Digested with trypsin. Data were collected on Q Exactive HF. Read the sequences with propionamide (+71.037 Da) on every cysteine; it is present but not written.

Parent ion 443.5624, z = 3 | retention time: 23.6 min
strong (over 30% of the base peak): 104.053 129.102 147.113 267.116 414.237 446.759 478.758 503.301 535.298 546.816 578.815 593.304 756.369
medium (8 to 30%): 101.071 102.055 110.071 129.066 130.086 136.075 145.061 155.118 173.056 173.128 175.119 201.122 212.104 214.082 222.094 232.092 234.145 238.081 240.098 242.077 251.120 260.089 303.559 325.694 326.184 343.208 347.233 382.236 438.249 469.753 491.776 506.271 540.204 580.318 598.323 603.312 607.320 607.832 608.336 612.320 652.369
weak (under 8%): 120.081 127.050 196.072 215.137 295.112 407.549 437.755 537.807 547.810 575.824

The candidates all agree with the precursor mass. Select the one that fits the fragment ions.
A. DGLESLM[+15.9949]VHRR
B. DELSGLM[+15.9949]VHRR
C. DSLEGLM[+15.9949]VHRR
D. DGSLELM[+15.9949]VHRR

The answer is DGSLELM[+15.9949]VHRR, option D. Count the b and y ions that match: 5 for A, 3 for B, 3 for C and 8 for D.

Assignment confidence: secure, 99%
Fragment assignments: 478.758 [y7(2+)], 535.298 [y8(2+)], 414.237 [y6(2+)], 446.759 [y7-64(2+)], 546.816 [y9-64(2+)], 104.053 [imm. M], 578.815 [y9(2+)], 503.301 [y8-64(2+)], 145.061 [a2], 175.119 [y1], 173.056 [b2], 382.236 [y6-64(2+)], 598.323 [y10-18(2+)], 607.320 [y10(2+)], 110.071 [imm. H], 469.753 [y7-18(2+)], 102.055 [imm. E], 260.089 [b3], 242.077 [b3-18], 232.092 [a3]
Looks chimeric with: MYSYPAR (2+, m/z 444.21): 295.112 [b2], 343.208 [y3], 506.271 [y4], 593.304 [y5], 756.369 [y6]